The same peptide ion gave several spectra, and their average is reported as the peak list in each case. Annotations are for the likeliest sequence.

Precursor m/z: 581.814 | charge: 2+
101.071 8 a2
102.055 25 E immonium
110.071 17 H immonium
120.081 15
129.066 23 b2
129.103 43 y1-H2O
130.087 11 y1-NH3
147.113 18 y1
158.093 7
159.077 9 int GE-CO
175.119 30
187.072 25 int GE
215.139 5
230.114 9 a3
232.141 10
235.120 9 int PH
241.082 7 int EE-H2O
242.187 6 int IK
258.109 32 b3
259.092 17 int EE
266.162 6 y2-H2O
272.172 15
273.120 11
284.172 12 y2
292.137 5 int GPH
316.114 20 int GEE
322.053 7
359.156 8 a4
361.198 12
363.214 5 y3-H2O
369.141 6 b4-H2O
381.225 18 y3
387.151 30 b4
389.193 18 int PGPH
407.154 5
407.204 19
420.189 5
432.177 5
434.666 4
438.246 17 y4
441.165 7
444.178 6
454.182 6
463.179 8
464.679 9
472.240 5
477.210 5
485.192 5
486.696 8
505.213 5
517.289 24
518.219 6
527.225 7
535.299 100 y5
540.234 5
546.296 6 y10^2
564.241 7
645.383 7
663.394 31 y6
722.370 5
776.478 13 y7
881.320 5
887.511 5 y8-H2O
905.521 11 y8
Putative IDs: {"AGEEIKPGPHK": 0.99}
Modifications: none
Molecular formula: C51H83N15O16
Share of listed intensity explained: 67%
Bonds covered: 10 of 10
Protein: Cysteine synthase A (cysK, P0ABK5)
Residues: 216-226
Taxon: Escherichia coli

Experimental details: In terms of species, the sample is from Escherichia coli. The fragments were produced by HCD.